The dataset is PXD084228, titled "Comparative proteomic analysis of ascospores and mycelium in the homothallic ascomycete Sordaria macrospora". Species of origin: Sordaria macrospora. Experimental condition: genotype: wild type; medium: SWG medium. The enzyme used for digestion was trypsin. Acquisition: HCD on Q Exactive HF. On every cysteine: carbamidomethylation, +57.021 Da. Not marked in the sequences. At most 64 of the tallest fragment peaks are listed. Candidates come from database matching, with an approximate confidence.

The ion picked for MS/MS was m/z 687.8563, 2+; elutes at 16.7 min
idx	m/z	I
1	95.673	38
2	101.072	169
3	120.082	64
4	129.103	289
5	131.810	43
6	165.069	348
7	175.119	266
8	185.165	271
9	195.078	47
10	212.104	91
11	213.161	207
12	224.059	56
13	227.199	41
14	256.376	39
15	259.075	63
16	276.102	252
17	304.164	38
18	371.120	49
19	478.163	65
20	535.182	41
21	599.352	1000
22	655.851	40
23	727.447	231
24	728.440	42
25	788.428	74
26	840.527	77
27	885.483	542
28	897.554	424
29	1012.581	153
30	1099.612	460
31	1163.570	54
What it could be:
- M[Oxidation]QSDGLKPVVER (99%)
Mods: oxidation on M1
Explained intensity: 60%
Bonds covered: 8 of 11
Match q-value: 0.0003
Species: Sordaria macrospora
Measured neutral mass: 1373.698 Da
Identified fragments:
  101.072 imm. Q
  175.119 y1
  212.104 b2-64
  259.075 b2-17
  276.102 b2
  304.164 y2
  478.163 b4
  535.182 b5
  599.352 y5
  727.447 y6
  840.527 y7
  897.554 y8
  1012.581 y9
  1099.612 y10